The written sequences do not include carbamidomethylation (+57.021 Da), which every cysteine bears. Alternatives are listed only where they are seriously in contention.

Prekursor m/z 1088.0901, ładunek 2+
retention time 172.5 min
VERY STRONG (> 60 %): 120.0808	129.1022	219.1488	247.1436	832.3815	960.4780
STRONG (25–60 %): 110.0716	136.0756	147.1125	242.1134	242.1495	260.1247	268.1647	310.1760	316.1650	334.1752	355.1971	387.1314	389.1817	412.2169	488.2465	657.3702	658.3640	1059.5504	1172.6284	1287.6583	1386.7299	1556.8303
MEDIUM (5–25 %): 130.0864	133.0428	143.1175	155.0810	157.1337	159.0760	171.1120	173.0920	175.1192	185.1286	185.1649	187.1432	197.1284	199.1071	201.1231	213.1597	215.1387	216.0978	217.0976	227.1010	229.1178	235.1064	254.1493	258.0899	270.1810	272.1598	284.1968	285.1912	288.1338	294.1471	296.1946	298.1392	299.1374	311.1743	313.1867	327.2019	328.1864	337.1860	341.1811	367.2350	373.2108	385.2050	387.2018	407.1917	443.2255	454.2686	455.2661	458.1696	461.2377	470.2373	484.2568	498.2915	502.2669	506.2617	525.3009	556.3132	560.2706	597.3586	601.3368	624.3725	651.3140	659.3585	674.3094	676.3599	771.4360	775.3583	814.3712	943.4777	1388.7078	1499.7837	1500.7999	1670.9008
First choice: VFSATLGLVDIVKGTNSYYK
Conf.: secure, 99%
Mods: none
Chemical formula: C101H159N23O30
Theoretical neutral mass: 2174.1623 Da
Bond coverage: 16 of 19
Taxon: Homo sapiens
Neutral mass: 2174.166 Da
Residues whose order the peaks leave open: V1-F2, A4-T5, S17-Y18
Fragment annotation: Imm-F = 120.0808 | y7 = 832.3815 | y1-18 = 129.1022 | a2 = 219.1488 | y8 = 960.4780 | b2 = 247.1436 | y2 = 310.1760 | b3-18 = 316.1650 | Imm-Y = 136.0756 | internal SAT-18 = 242.1134 | y11 = 1287.6583 | y9 = 1059.5504 | y14 = 1556.8303 | y12 = 1386.7299 | b3 = 334.1752 | b5-18 = 488.2465 | y1 = 147.1125 | y10 = 1172.6284 | internal SAT = 260.1247 | y7-18 = 814.3712 | internal DI-28 = 201.1231 | internal LVD = 328.1864 | y1-17 = 130.0864 | internal GLVD = 385.2050 | b4-18 = 387.2018 | internal AT-18 = 155.0810 | internal FS = 235.1064 | y5 = 674.3094 | internal TL-18 = 197.1284 | internal TL = 215.1387 | internal LG = 171.1120 | internal TLG-18 = 254.1493 | b6-18 = 601.3368 | internal LV = 213.1597 | y4 = 560.2706 | internal FS-18 = 217.0976 | internal GLV = 270.1810 | internal SA = 159.0760 | internal LGL = 284.1968 | internal LG-28 = 143.1175 | internal TLG = 272.1598 | y6 = 775.3583 | internal TL-28 = 187.1432 | b8-18 = 771.4360 | b5 = 506.2617 | internal VKG = 285.1912 | internal FSAT = 407.1917 | internal TN = 216.0978 | internal AT = 173.0920 | b7 = 676.3599 | internal DI = 229.1178 | internal LV-28 = 185.1649

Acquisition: Sampled organism(s): Homo sapiens. Recorded for this sample: material: peripheral blood mononuclear cells; treatment: inflammatory stimulation; extract: nuclear proteins; method: Q Exactive LC-MS/MS. The protease used was trypsin. Fragmentation: HCD.